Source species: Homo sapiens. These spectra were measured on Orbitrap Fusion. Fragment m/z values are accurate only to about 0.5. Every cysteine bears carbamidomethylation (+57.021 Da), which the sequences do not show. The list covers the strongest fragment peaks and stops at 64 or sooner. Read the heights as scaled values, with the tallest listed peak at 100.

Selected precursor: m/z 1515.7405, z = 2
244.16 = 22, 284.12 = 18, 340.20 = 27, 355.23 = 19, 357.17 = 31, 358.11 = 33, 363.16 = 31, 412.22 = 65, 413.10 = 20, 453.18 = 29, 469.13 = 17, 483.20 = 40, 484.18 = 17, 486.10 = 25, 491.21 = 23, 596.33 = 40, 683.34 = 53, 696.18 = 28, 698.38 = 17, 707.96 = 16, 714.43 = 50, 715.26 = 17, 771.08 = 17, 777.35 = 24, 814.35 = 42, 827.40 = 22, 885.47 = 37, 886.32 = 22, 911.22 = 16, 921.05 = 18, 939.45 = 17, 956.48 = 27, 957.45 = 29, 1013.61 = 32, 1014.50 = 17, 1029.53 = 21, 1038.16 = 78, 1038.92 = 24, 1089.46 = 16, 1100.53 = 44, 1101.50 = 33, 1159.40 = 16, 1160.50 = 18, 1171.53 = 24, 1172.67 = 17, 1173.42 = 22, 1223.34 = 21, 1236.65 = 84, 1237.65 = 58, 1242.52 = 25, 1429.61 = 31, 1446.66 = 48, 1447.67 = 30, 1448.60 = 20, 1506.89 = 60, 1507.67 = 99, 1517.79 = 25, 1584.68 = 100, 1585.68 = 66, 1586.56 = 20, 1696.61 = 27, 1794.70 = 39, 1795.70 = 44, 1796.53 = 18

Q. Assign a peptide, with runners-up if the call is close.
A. EVELNELEPEK[Label:13C(6)15N(2)]QPMNAASGAAMSLAGAEK[Label:13C(6)15N(2)], 99%

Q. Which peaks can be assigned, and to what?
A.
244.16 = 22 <unassigned>, 284.12 = 18 <y2>, 340.20 = 27 <b3-H2O>, 355.23 = 19 <y3>, 357.17 = 31 <unassigned>, 358.11 = 33 <b3>, 363.16 = 31 <unassigned>, 412.22 = 65 <y4>, 413.10 = 20 <y4 iso1>, 453.18 = 29 <b4-H2O>, 469.13 = 17 <unassigned>, 483.20 = 40 <y5>, 484.18 = 17 <y5 iso1>, 486.10 = 25 <unassigned>, 491.21 = 23 <unassigned>, 596.33 = 40 <y6>, 683.34 = 53 <y7>, 696.18 = 28 <b6-H2O>, 698.38 = 17 <unassigned>, 707.96 = 16 <unassigned>, 714.43 = 50 <b6>, 715.26 = 17 <b6 iso1>, 771.08 = 17 <unassigned>, 777.35 = 24 <unassigned>, 814.35 = 42 <y8>, 827.40 = 22 <b7>, 885.47 = 37 <y9>, 886.32 = 22 <y9 iso1>, 911.22 = 16 <unassigned>, 921.05 = 18 <unassigned>, 939.45 = 17 <b8-NH3 or y10-NH3>, 956.48 = 27 <y10 or b8>, 957.45 = 29 <unassigned>, 1013.61 = 32 <y11>, 1014.50 = 17 <y11 iso1>, 1029.53 = 21 <unassigned>, 1038.16 = 78 <y21++ or b19++>, 1038.92 = 24 <unassigned>, 1089.46 = 16 <unassigned>, 1100.53 = 44 <y12>, 1101.50 = 33 <y12 iso1>, 1159.40 = 16 <y23++>, 1160.50 = 18 <unassigned>, 1171.53 = 24 <y13>, 1172.67 = 17 <y13 iso1>, 1173.42 = 22 <unassigned>, 1223.34 = 21 <unassigned>, 1236.65 = 84 <unassigned>, 1237.65 = 58 <unassigned>, 1242.52 = 25 <y14>, 1429.61 = 31 <b12-NH3 or b28-H2O++>, 1446.66 = 48 <b12>, 1447.67 = 30 <b12 iso1>, 1448.60 = 20 <unassigned>, 1506.89 = 60 <precursor-H2O++>, 1507.67 = 99 <precursor-NH3++>, 1517.79 = 25 <unassigned>, 1584.68 = 100 <y17>, 1585.68 = 66 <y17 iso1>, 1586.56 = 20 <unassigned>, 1696.61 = 27 <unassigned>, 1794.70 = 39 <unassigned>, 1795.70 = 44 <unassigned>, 1796.53 = 18 <unassigned>

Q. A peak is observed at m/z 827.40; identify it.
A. m/z 827.40 = b7; the first 7 residues (EVELNEL), charge 1+.

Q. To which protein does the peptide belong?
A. Amino acid transporter heavy chain SLC3A2 (SLC3A2, P08195), residues 112 to 140.

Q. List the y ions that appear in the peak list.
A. y2, y3, y4, y5, y6, y7, y8, y9, y11, y12, y13, y14, y17 and y23.